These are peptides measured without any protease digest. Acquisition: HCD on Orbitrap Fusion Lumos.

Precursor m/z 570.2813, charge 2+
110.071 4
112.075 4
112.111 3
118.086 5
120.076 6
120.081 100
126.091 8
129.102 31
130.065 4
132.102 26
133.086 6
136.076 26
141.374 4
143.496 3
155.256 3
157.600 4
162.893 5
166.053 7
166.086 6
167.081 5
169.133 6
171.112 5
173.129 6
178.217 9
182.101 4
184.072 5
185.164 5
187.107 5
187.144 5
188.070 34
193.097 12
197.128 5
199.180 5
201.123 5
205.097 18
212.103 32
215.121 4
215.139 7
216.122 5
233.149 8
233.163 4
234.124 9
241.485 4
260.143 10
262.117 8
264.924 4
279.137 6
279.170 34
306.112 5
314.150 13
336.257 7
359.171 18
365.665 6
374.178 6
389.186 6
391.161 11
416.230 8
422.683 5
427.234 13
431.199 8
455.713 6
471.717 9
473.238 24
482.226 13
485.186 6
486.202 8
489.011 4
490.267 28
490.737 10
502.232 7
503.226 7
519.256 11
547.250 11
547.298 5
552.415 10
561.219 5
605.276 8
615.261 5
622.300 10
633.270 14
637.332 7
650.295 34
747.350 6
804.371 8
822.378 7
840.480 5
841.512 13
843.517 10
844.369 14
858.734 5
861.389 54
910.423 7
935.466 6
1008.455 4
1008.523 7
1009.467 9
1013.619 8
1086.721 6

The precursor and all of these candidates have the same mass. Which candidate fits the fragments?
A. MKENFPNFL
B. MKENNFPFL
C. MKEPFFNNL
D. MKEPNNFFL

Candidate A. b and y ions that find a matching peak: 14 for A, 10 for B, 5 for C and 8 for D.

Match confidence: 99%
Explained peaks: imm(F) at 120.08 | b7 at 861.39 | y2 at 279.17 | b5 at 650.30 | y4 at 490.27 | y1 at 132.10 | y4-17 at 473.24 | NFP internal at 359.17 | b7-17 at 844.37 | b5-17 at 633.27 | ENF internal at 391.16 | KENF internal at 519.26 | b2 at 260.14 | a5 at 622.30 | b4-17 at 486.20 | b7(2+) at 431.20 | b4 at 503.23 | y5 at 637.33 | y8 at 1008.52 | b6 at 747.35 | b6(2+) at 374.18 | b3 at 389.19 | b6-17(2+) at 365.67 | b7-17(2+) at 422.68 | b8 at 1008.46